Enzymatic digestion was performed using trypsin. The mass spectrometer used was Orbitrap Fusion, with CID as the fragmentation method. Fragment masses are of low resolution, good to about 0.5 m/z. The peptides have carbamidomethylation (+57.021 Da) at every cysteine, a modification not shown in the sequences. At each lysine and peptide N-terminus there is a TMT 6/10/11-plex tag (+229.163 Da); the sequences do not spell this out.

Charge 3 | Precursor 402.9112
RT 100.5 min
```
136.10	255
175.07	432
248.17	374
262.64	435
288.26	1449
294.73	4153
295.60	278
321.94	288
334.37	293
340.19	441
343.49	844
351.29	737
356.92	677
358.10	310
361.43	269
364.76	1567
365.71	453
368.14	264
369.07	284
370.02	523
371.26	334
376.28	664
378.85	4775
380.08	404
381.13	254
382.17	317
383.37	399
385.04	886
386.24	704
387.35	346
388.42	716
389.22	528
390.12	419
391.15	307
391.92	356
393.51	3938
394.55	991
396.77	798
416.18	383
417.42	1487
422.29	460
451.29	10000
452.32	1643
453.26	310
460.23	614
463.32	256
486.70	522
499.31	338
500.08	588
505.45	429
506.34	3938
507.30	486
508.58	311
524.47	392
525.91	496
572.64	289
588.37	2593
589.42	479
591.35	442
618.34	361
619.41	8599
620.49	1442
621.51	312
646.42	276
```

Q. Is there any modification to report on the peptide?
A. No modification to report.

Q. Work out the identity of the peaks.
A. {"175.07": "y(1)", "288.26": "y(2)", "451.29": "y(3)", "588.37": "y(4)", "294.73": "y(4)++", "351.29": "y(5)++", "506.34": "b(2)", "619.41": "b(3)", "378.85": "b(4)++", "136.10": "imm(Y)", "452.32": "y(3) iso1", "507.30": "b(2) iso1", "589.42": "y(4) iso1", "620.49": "b(3) iso1"}

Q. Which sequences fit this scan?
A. LYLHYLR
Match probability: 99%